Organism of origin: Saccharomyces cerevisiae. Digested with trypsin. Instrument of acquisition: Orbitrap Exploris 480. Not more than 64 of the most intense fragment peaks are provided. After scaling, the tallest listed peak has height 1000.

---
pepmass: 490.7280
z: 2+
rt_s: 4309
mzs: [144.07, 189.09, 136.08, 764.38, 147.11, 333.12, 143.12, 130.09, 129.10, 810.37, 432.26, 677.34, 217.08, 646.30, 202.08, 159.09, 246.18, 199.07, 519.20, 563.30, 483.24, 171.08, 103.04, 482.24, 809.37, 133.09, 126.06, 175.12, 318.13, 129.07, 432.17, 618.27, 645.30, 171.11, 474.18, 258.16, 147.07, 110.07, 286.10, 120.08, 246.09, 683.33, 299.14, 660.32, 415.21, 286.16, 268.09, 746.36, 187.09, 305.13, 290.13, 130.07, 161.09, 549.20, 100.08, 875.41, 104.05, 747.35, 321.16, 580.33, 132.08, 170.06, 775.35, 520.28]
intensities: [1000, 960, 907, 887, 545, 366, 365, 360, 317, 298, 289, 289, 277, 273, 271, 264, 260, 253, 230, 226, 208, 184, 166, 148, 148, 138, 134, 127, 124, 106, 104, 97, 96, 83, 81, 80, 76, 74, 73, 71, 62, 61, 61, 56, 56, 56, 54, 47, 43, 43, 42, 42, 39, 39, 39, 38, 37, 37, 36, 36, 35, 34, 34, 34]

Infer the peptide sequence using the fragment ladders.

The neutral mass of the precursor (m/z 490.7280, 2+) is 979.441 Da.

y-ion series, C-terminus onward, starting at 19.018 (water plus a proton):
y1 147.11: +128.09 = K
y2 246.18: +99.07 = V
y3 432.26: +186.08 = W
y4 563.30: +131.04 = M
y5 677.34: +114.04 = N
y6 764.38: +87.04 = S
Interval from the last y ion to the full peptide (MH+): 216.07 = a gap that could be D + T, or E + S

b ladder (N-terminus first), start = proton (1.007):
b2 217.08: +216.07 = a gap that could be D + T, or E + S
b(n) 549.20: +332.12 = a gap of unknown composition
Whole peptide (MH+, less water) minus the last b ion: 413.24 = a gap of unknown composition

Reading, N- to C-terminus: {216.07}SNMWVK (unresolved stretches are given as masses).

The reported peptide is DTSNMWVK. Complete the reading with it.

216.07 Da is DT, whose residues add up to 216.075.
Total: 979.443 Da calculated, 979.441 Da from the precursor.

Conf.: almost certain, 99%
Peaks accounted for: [(147.11, "y1"), (246.18, "y2"), (432.26, "y3"), (563.30, "y4"), (677.34, "y5"), (764.38, "y6"), (217.08, "b2"), (549.20, "b5"), (129.10, "y1-H2O"), (130.09, "y1-NH3"), (660.32, "y5-NH3"), (746.36, "y6-H2O"), (747.35, "y6-NH3"), (199.07, "b2-H2O"), (286.10, "b3-H2O"), (189.09, "a2"), (202.08, "SN internal"), (246.09, "NM internal"), (258.16, "WV-CO internal"), (286.16, "WV internal"), (318.13, "MW internal"), (333.12, "SNM internal"), (432.17, "NMW internal"), (519.20, "SNMW internal"), (104.05, "imm(M)"), (159.09, "imm(W)")]